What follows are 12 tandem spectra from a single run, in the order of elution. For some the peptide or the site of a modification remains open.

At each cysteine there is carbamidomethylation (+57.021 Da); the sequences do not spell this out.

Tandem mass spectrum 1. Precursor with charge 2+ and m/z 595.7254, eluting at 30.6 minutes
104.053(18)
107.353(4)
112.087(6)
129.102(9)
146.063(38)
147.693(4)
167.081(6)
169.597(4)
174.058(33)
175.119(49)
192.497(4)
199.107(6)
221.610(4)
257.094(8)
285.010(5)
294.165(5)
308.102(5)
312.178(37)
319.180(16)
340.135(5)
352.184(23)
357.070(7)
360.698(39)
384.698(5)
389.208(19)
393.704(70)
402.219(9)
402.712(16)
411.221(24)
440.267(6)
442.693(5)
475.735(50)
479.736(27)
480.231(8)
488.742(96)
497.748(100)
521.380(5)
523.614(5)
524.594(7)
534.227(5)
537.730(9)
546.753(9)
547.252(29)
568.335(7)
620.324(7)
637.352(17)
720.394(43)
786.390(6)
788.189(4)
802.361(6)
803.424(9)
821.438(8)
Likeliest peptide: [+42.0106]-MT[+79.9663]TS[+79.9663]QKHR, 50%; else [+42.0106]-MTT[+79.9663]S[+79.9663]QKHR, 45%
Too few site-determining ions to place the modification firmly.
Measured neutral mass: 1189.436 Da
Peak annotations, taking the likeliest candidate:
104.053: M immonium
112.087: R-NH3 immonium
146.063: a1
174.058: b1
175.119: y1
257.094: b2-H3PO4
294.165: y2-H2O
312.178: y2
319.180: y5-H3PO4++
568.335: y4
637.352: y5-H3PO4

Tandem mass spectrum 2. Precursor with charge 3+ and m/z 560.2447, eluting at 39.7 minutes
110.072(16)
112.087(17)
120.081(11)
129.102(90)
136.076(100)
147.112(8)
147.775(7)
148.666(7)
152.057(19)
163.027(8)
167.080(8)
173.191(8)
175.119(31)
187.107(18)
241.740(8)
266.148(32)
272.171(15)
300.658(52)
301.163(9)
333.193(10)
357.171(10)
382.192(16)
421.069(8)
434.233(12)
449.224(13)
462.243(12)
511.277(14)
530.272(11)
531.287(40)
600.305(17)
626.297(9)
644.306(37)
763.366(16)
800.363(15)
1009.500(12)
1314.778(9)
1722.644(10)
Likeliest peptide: RSNATNSSYS[+79.9663]PTTGR, 99%
Elemental formula: C63H104N23O29P; Measured neutral mass: 1677.712 Da
Peak annotations:
112.087: R-NH3 immonium
136.076: Y immonium
175.119: y1
266.148: y5++
300.658: y6-H3PO4++
333.193: y3
357.171: b7-H2O++
382.192: y7-H3PO4++
434.233: y4
530.272: b5
531.287: y5
600.305: y6-H3PO4
626.297: b6-H2O
644.306: b6
763.366: y7-H3PO4
800.363: b8-H2O

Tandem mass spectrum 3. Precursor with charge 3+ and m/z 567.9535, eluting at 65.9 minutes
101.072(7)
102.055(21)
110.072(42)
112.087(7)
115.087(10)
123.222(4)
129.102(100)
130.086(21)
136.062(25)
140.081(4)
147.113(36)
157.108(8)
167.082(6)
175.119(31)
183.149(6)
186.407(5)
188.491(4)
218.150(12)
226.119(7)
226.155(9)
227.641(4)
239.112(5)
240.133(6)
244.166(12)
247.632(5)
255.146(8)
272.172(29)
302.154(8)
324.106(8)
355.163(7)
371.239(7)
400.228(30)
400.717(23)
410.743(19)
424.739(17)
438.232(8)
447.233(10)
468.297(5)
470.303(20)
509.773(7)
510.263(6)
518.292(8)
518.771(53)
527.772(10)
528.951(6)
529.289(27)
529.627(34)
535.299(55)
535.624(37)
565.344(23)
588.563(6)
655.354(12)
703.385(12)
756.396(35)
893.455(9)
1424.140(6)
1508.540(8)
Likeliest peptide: RKDPLTHTS[+79.9663]NSLPR, 75%; else RKDPLTHT[+79.9663]SNSLPR, 15%; else RKDPLTHTSNS[+79.9663]LPR, 10%
Too few site-determining ions to place the modification firmly.
Measured neutral mass: 1700.839 Da
Peak annotations, taking the likeliest candidate:
110.072: H immonium
112.087: R-NH3 immonium
157.108: y1-H2O
175.119: y1
227.641: y4-H2O++
255.146: y2-NH3
272.172: y2
400.228: b3
424.739: b7++
447.233: y8-H3PO4++
509.773: b9-H3PO4++
535.299: p-H3PO4+++
655.354: y6-H3PO4
756.396: y7-H3PO4
893.455: y8-H3PO4

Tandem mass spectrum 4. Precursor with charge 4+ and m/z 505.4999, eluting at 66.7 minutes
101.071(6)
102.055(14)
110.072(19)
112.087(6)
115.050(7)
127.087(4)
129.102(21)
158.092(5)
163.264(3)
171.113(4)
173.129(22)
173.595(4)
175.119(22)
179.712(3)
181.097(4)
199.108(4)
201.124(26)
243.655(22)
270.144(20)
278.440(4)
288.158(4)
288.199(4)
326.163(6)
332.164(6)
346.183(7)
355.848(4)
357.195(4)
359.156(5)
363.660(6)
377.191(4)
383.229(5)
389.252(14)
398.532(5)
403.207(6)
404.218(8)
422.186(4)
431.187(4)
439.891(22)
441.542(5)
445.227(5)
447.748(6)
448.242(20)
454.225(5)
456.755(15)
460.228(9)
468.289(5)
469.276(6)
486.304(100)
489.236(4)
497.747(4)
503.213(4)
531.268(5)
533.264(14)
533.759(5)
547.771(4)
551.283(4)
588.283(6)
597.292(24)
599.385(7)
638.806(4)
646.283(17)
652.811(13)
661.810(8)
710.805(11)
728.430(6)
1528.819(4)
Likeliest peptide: RKNSTGS[+79.9663]GHSAQELPTIR, 55%; else RKNS[+79.9663]TGSGHSAQELPTIR, 25%; else RKNST[+79.9663]GSGHSAQELPTIR, 20%
Too few site-determining ions to place the modification firmly.
Measured neutral mass: 2017.970 Da
Peak annotations, taking the likeliest candidate:
101.071: Q immonium
102.055: E immonium
110.072: H immonium
112.087: R-NH3 immonium
158.092: y1-NH3
171.113: int. PT-CO
175.119: y1
181.097: int. PT-H2O
199.108: int. PT
243.655: y4++
288.199: y2
357.195: b7-H3PO4++
389.252: y3
431.187: b12+++
454.225: b9-H3PO4++
468.289: y4-H2O
469.276: y4-NH3
486.304: y4
497.747: b10-H3PO4++
503.213: b9++
533.264: b11-H3PO4++
597.292: b12-H3PO4++
599.385: y5
646.283: b12++
661.810: b13-H3PO4++
710.805: b13++
728.430: y6

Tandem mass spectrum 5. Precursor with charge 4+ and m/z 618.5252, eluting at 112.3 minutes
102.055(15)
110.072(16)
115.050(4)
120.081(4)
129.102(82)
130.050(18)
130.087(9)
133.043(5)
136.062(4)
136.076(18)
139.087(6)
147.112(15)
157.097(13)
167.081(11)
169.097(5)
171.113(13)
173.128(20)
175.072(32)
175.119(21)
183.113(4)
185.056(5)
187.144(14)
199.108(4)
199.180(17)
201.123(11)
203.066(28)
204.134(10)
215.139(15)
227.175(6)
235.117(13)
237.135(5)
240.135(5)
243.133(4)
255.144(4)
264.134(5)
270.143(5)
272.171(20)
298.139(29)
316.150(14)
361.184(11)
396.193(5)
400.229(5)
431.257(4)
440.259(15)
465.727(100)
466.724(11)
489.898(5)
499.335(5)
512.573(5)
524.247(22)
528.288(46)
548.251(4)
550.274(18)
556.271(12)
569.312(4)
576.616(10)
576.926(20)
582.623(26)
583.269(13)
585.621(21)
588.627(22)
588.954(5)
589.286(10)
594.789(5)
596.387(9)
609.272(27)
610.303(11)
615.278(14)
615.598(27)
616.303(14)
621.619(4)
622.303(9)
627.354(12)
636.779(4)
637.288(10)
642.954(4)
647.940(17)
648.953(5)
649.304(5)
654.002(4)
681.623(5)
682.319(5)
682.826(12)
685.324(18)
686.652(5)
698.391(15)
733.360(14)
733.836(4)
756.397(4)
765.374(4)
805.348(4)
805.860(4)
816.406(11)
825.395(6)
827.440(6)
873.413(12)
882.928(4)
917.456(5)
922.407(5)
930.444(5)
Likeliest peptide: DSLIT[+79.9663]PHVSRSST[+79.9663]PRESPCGK, 30%; else DSLITPHVS[+79.9663]RSST[+79.9663]PRESPCGK, 20%; else DSLITPHVSRS[+79.9663]ST[+79.9663]PRESPCGK, 15%; else DSLIT[+79.9663]PHVS[+79.9663]RSSTPRESPCGK, 10%
Too few site-determining ions to place the modification firmly.
Measured neutral mass: 2470.072 Da
Peak annotations, taking the likeliest candidate:
102.055: E immonium
110.072: H immonium
129.102: y1-H2O
130.087: y1-NH3
133.043: C(cam) immonium
147.112: y1
175.072: a2
185.056: b2-H2O
203.066: b2
204.134: y2
298.139: b3-H2O
316.150: b3
396.193: b10+++
465.727: y8++
548.251: y5
681.623: y17+++
765.374: y14-H3PO4++
805.860: y14-NH3++
922.407: y16-H2O++
930.444: y8

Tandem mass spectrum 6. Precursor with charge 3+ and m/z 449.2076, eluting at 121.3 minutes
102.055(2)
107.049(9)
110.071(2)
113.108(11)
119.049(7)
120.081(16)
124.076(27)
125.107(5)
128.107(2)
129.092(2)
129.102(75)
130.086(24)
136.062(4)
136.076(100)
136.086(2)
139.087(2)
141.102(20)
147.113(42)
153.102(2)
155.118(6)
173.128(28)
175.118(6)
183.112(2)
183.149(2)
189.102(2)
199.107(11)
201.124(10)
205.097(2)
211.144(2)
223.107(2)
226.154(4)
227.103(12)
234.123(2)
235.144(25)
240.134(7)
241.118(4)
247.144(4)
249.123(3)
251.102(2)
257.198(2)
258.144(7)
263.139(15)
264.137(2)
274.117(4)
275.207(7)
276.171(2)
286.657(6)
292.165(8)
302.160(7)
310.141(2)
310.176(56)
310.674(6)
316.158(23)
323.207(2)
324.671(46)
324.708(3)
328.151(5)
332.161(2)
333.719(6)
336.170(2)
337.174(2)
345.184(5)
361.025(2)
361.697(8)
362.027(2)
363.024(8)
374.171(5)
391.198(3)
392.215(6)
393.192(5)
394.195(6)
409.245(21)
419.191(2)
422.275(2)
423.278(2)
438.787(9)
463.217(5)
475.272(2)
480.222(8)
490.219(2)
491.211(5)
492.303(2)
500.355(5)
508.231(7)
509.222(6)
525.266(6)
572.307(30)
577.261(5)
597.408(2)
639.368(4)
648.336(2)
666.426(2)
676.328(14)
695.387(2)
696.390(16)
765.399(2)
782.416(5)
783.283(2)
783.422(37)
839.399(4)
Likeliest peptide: KESYS[+79.9663]VYVYK, 95%
Elemental formula: C60H89N12O21P; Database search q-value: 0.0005; Measured neutral mass: 1344.601 Da
Peak annotations:
102.055: E immonium
129.102: y1-H2O
130.086: y1-NH3
136.076: Y immonium
147.113: y1
240.134: b2-H2O
241.118: b2-NH3
258.144: b2
286.657: y4++
292.165: y2-H2O
310.176: y2
328.151: b3-NH3
392.215: y3-NH3
409.245: y3
491.211: b4-NH3
572.307: y4
577.261: b5-H3PO4
676.328: b6-H3PO4
839.399: b7-H3PO4

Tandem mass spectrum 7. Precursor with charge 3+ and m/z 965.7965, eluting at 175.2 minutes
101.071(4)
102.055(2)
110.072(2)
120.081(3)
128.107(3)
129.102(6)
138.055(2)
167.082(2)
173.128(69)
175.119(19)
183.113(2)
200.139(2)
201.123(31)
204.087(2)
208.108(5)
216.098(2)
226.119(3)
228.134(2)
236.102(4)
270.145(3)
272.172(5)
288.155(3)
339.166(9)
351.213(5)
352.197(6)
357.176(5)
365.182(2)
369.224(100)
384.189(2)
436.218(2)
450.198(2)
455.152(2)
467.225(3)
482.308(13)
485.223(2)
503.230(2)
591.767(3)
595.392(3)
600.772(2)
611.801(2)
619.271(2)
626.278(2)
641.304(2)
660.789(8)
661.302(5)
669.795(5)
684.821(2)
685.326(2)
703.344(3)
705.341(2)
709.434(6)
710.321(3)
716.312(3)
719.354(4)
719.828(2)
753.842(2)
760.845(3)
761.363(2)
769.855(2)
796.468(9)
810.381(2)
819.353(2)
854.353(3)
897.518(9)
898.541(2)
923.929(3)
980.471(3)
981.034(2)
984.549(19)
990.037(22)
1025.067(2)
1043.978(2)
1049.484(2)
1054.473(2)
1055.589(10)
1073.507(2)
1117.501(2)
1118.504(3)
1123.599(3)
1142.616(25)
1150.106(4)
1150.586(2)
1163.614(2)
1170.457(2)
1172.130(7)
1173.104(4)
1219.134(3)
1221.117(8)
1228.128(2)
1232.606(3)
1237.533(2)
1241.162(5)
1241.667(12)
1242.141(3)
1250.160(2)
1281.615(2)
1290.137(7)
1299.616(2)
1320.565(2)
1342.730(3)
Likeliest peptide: TVSS[+79.9663]PPTS[+79.9663]PRPGSAATVSASTSNIIPPR, 85%; else TVSS[+79.9663]PPT[+79.9663]SPRPGSAATVSASTSNIIPPR, 10%
Too few site-determining ions to place the modification firmly.
Elemental formula: C116H197N35O47P2; Measured neutral mass: 2894.368 Da
Peak annotations, taking the likeliest candidate:
173.128: a2
175.119: y1
183.113: b2-H2O
200.139: int. NI-CO
201.123: b2
216.098: int. GSA
228.134: int. NI
270.145: b3-H2O
272.172: y2
288.155: b3
351.213: y3-H2O
352.197: y3-NH3
357.176: b4-H3PO4
369.224: y3
384.189: int. PGSAA
455.152: b4
482.308: y4
595.392: y5
709.434: y6
716.312: int. PPTS[+79.9663]PR
796.468: y7
897.518: y8
981.034: y20-H2O++
984.549: y9
990.037: y20++
1055.589: y10
1123.599: y23-H3PO4++
1142.616: y11
1170.457: b10
1172.130: y24-H3PO4++
1221.117: y24++
1342.730: y13

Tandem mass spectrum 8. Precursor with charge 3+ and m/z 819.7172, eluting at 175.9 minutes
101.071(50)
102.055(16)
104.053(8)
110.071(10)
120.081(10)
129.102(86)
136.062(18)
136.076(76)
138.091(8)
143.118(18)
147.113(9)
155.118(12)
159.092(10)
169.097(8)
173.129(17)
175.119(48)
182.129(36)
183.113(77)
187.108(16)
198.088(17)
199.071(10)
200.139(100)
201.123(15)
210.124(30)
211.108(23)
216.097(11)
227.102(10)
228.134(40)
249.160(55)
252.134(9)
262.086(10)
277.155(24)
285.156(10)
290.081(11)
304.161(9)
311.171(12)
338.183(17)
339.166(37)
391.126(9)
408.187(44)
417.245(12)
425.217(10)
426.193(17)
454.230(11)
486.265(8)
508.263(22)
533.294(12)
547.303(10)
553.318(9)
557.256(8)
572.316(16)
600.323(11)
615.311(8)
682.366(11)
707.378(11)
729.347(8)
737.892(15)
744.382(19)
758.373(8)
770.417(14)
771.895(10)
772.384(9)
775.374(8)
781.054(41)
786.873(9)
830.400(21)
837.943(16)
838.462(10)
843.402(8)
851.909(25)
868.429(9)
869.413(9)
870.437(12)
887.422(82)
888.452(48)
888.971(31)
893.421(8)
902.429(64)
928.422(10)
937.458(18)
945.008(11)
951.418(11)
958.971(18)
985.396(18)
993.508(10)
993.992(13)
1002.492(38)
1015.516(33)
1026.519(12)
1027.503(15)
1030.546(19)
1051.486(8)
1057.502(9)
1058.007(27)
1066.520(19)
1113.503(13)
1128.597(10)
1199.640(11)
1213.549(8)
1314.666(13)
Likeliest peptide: QVQSLTCEVDALKGTNES[+79.9663]LER, 99%
Elemental formula: C97H166N29O41PS; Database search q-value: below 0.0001; Measured neutral mass: 2456.130 Da
Peak annotations:
101.071: a1
102.055: E immonium
173.129: int. SL-CO
175.119: y1
183.113: int. SL-H2O
198.088: int. QS-H2O
200.139: a2
201.123: int. SL
210.124: b2-H2O
211.108: b2-NH3
216.097: int. QS
228.134: b2
262.086: int. TC
290.081: int. CE
304.161: y2
338.183: b3-H2O
339.166: b3-NH3
391.126: int. TCE
417.245: y3
425.217: b4-H2O
426.193: b4-NH3
486.265: y4-H3PO4
508.263: y9-H3PO4++
557.256: y9++
600.323: y11-H3PO4++
615.311: y5-H3PO4
707.378: y13-H3PO4++
729.347: y6-H3PO4
771.895: y14-H3PO4++
830.400: y7-H3PO4
851.909: y15-H3PO4++
887.422: y8-H3PO4
902.429: y16-H3PO4++
928.422: b8-H2O
937.458: b17++
951.418: y16++
958.971: y17-H3PO4++
985.396: y8
1002.492: y18-H3PO4++
1015.516: y9-H3PO4
1027.503: b9-H2O
1051.486: y18++
1066.520: y19-H3PO4++
1113.503: y9
1128.597: y10-H3PO4
1199.640: y11-H3PO4
1213.549: b11-H2O
1314.666: y12-H3PO4

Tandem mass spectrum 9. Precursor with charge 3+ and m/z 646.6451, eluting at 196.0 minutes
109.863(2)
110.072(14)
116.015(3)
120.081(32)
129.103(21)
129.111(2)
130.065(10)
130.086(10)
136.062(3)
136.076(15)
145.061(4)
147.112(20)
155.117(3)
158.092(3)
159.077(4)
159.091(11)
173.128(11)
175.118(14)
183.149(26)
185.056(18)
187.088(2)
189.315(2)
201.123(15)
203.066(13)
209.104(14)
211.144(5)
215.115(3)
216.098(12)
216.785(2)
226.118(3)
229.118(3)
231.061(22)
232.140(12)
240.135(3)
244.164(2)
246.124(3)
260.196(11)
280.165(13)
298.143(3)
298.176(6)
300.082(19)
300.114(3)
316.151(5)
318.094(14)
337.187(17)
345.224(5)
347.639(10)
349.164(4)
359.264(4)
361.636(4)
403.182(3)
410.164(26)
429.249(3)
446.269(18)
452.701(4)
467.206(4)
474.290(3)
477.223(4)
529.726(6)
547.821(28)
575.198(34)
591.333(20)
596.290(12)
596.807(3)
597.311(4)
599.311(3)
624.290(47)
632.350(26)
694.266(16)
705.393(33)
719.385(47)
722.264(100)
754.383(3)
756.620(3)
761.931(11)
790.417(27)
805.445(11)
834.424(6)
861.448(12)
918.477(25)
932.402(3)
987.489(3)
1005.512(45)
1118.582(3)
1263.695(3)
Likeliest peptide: DDSLDLSPQGRLS[+79.9663]DVLK, 90%; else DDSLDLS[+79.9663]PQGRLSDVLK, 5%
Too few site-determining ions to place the modification firmly.
Elemental formula: C78H133N22O33P; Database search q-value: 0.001; Measured neutral mass: 1936.913 Da
Peak annotations, taking the likeliest candidate:
129.103: y1-H2O
130.086: y1-NH3
147.112: y1
203.066: a2
231.061: b2
260.196: y2
280.165: int. LSP-H2O
298.176: int. LSP
300.082: b3-H2O
316.151: int. DSL
318.094: b3
359.264: y3
474.290: y4
547.821: y10-H3PO4++
591.333: y11-H3PO4++
596.807: y10++
597.311: y10++ isotope
705.393: y13-H3PO4++
761.931: y14-H3PO4++
805.445: y15-H3PO4++
Another precursor seems to contribute: HAS[+79.9663]AAGFPLSGAASWTLGR/3 at m/z 646.31, with y1 175.118, b2 209.104, y2 232.140, y3 345.224, y4 446.269, b6 575.198, y5 632.350, y6 719.385, b7 722.264, y7 790.417, y9 918.477, b9 932.402, y10 1005.512

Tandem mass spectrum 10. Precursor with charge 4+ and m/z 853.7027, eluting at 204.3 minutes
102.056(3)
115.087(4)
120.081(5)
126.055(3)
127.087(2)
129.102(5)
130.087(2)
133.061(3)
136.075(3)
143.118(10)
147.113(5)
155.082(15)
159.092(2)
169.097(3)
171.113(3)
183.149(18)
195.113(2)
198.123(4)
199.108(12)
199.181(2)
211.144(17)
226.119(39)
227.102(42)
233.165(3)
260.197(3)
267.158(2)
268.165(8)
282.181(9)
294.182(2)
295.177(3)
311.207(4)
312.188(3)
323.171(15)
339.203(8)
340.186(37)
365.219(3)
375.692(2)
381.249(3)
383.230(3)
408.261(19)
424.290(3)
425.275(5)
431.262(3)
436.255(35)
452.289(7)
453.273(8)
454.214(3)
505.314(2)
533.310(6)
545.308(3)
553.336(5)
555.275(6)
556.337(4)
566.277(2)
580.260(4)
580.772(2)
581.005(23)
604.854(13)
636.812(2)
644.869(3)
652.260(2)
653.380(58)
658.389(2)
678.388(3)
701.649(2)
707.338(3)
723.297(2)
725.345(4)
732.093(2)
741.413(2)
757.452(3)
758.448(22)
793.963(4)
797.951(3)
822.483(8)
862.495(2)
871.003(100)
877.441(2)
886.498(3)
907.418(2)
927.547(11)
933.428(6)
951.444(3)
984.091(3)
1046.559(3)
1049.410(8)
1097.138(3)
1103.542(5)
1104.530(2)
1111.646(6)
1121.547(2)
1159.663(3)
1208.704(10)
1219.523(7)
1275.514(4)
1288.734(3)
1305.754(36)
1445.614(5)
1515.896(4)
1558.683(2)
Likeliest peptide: GIPLATGDTS[+79.9663]PEPELLPGAPLPPPKEVINGNIK, 85%; else GIPLATGDT[+79.9663]SPEPELLPGAPLPPPKEVINGNIK, 15%
Too few site-determining ions to place the modification firmly.
Elemental formula: C151H248N37O50P; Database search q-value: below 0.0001; Measured neutral mass: 3410.782 Da
Peak annotations, taking the likeliest candidate:
102.056: E immonium
127.087: int. PG-CO
129.102: y1-H2O
130.087: y1-NH3
143.118: a2
147.113: y1
155.082: int. PG
169.097: int. AP
171.113: b2
183.149: int. IP-CO
195.113: int. PP
199.108: int. PE-CO
211.144: int. IP
226.119: int. PGA
227.102: int. PE
260.197: y2
268.165: b3
282.181: int. PLA
323.171: int. PGAP
339.203: int. LPGA
340.186: int. PEL
381.249: b4
383.230: int. PLAT
424.290: a5
431.262: y4
436.255: int. PGAPL
452.289: b5
453.273: int. PELL
533.310: int. PGAPLP
545.308: y5
553.336: b6
555.275: int. PLATGD
581.005: y17+++
604.854: y11++
644.869: y12-NH3++
653.380: y12++
658.389: y6
757.452: y7
758.448: y14++
793.963: y15++
822.483: y16++
862.495: y17-NH3++
871.003: y17++
886.498: y8
927.547: y18++
984.091: y19++
1097.138: y21++
1111.646: y10
1121.547: b12-H3PO4
1208.704: y11
1219.523: b12
1288.734: y12-NH3
1305.754: y12
1445.614: b14
1515.896: y14

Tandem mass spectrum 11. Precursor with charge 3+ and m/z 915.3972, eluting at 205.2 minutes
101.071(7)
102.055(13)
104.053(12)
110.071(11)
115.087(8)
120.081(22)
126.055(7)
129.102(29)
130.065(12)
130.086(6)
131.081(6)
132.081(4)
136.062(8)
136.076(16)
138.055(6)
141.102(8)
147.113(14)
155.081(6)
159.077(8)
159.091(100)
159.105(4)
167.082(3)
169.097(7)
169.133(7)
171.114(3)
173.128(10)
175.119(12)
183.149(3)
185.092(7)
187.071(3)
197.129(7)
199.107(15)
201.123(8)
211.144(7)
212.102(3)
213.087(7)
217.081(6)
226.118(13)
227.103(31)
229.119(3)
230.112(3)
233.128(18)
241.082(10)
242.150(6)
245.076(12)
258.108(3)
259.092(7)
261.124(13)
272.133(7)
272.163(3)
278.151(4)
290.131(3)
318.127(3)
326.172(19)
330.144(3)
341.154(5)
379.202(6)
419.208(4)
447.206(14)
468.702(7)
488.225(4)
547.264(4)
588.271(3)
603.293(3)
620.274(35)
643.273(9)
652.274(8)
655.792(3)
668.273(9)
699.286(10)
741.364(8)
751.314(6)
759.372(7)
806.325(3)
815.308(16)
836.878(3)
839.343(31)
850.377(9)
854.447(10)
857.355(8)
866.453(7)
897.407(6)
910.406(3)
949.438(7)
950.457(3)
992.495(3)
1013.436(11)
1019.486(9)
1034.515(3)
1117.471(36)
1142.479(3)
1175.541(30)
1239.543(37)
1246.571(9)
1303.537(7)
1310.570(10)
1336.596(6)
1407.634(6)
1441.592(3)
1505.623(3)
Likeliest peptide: RDS[+79.9663]FIGTPYWMAPEVVM[+15.9949]CETMK, 98%
Elemental formula: C117H179N28O38PS4; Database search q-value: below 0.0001; Measured neutral mass: 2743.170 Da
Peak annotations:
102.055: E immonium
104.053: M immonium
120.081: F immonium
129.102: y1-H2O
130.086: y1-NH3
131.081: int. GT-CO
136.076: Y immonium
141.102: int. AP-CO
147.113: y1
159.077: int. GT
159.091: W immonium
169.097: int. AP
171.114: int. IG
199.107: int. TP
201.123: int. EV-CO
227.103: int. PE
229.119: int. EV
261.124: y2-NH3
272.133: b2
278.151: y2
290.131: int. WM-CO
318.127: int. WM
326.172: int. PEV
341.154: b3-H3PO4
379.202: y3
468.702: b8-H2O++
488.225: b4-H3PO4
588.271: y10-CH4SO++
603.293: b10-H3PO4++
620.274: y10++
643.273: b10-H2O++
652.274: b10++
655.792: y11++
668.273: y5
699.286: b5
751.314: y6-CH4SO
759.372: b7-H3PO4
815.308: y6
839.343: b7-H2O
850.377: y7-CH4SO
857.355: b7
1013.436: y8
1019.486: b9-H3PO4
1117.471: b9
1142.479: y9
1175.541: y10-CH4SO
1239.543: y10
1246.571: y11-CH4SO
1303.537: b10
1310.570: y11
1336.596: b11-H3PO4
1407.634: b12-H3PO4
1441.592: y12
1505.623: b12

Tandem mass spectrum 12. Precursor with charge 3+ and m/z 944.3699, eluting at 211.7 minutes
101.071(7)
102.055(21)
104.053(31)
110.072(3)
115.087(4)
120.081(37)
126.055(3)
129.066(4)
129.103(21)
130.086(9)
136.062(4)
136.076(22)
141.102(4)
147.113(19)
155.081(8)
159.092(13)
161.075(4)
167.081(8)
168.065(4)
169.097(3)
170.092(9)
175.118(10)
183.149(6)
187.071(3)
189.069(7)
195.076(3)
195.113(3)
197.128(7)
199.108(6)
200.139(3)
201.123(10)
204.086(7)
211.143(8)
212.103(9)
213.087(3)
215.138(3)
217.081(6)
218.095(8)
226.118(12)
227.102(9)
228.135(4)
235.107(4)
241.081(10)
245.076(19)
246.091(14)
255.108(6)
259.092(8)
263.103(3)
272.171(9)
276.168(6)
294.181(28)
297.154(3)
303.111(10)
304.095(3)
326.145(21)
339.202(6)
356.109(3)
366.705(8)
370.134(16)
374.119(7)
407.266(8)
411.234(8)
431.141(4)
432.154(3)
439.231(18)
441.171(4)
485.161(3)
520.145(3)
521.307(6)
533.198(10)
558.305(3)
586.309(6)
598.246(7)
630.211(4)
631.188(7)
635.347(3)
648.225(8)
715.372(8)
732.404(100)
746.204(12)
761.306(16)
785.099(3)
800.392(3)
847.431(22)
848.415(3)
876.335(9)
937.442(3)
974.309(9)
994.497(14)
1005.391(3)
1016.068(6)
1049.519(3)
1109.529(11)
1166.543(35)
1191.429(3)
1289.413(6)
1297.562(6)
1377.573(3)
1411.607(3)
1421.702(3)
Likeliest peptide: YDS[+79.9663]GQDLDEEGMNMGDFDPNNIFK, 99%
Elemental formula: C116H168N29O48PS2; Measured neutral mass: 2830.088 Da
Peak annotations:
101.071: Q immonium
102.055: E immonium
104.053: M immonium
120.081: F immonium
129.103: y1-H2O
130.086: y1-NH3
136.076: Y immonium
147.113: y1
161.075: int. GM-CO
187.071: int. EG
189.069: int. GM
200.139: int. NI-CO
212.103: int. PN
213.087: int. DP
217.081: int. DE-CO
218.095: int. MN-CO
228.135: int. NI
235.107: int. DF-CO
241.081: int. EE-H2O
245.076: int. DE
246.091: int. MN
259.092: int. EE
263.103: int. DF
276.168: y2-H2O
294.181: y2
303.111: int. GMN
304.095: int. MGD
326.145: int. PNN
356.109: int. DEE-H2O
366.705: y6++
374.119: int. DEE
407.266: y3
431.141: int. DEEG
432.154: int. EGMN
439.231: int. PNNI
441.171: int. DPNN
521.307: y4
533.198: b5-H3PO4
635.347: y5
648.225: b6-H3PO4
715.372: y6-NH3
732.404: y6
746.204: b6
761.306: b7-H3PO4
847.431: y7
876.335: b8-H3PO4
974.309: b8
994.497: y8
1005.391: b9-H3PO4
1109.529: y9
1166.543: y10
1191.429: b11-H3PO4
1289.413: b11
1297.562: y11
1411.607: y12

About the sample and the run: Organism of origin: Homo sapiens. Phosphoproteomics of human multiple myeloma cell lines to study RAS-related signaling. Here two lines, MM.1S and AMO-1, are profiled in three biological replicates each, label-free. Sample conditions: health: multiple myeloma; strain: AMO-1; extract: phosphopeptide enrichment (Fe3+-IMAC). The sample was digested using trypsin. Fragmentation: HCD; instrument: Q Exactive Plus.